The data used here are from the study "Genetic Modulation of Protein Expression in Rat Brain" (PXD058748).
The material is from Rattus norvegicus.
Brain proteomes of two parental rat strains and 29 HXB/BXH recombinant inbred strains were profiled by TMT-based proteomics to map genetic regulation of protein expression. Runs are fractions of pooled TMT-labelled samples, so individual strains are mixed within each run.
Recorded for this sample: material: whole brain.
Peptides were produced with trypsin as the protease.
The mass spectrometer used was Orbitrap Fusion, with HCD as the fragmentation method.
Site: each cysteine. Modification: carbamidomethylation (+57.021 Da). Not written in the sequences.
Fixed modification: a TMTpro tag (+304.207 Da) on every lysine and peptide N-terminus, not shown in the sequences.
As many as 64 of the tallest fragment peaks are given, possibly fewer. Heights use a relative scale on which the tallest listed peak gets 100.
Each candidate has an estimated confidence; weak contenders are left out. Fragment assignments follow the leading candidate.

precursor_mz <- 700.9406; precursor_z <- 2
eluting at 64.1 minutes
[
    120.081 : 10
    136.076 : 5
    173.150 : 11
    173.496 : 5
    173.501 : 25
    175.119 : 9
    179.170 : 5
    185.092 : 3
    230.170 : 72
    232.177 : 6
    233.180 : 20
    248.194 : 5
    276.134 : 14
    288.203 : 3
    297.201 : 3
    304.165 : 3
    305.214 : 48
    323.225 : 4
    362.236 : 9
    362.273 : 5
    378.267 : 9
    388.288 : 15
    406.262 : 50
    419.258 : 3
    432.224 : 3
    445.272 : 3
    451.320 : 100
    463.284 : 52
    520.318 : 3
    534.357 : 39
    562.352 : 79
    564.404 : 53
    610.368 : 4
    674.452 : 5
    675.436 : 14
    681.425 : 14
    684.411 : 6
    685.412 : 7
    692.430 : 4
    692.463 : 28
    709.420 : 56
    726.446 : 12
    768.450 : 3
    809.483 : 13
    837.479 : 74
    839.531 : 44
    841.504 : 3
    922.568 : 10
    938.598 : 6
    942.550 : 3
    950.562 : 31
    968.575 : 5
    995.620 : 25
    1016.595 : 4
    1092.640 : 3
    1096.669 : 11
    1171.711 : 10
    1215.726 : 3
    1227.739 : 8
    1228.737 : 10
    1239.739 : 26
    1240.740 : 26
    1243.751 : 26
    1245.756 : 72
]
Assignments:
* 120.08 = F immonium
* 276.13 = int FQ
* 304.17 = int GVF
* 305.21 = tag ion
* 378.27 = a1
* 406.26 = b1
* 432.22 = int GVFQ
* 445.27 = b2-18
* 451.32 = y1
* 463.28 = b2
* 534.36 = a3
* 562.35 = b3
* 564.40 = y2
* 674.45 = y3-18
* 675.44 = y3-17
* 681.43 = a4
* 692.43 = p-17^2+
* 692.46 = y3
* 709.42 = b4
* 809.48 = a5
* 837.48 = b5
* 839.53 = y4
* 922.57 = a6
* 938.60 = y5
* 950.56 = b6
* 995.62 = y6
Peptide candidates:
1) TGVFQLK, confident, 98%
Modifications: only the fixed ones; Formula: C53[13C]14H111N11[15N]4O16; Theoretical neutral mass: 1399.8684 Da; Precursor error: -1.3 ppm; Explained intensity: 63%; Bond coverage: 6 of 6; Protein's organism: Rattus norvegicus; Observed mass: 1399.867 Da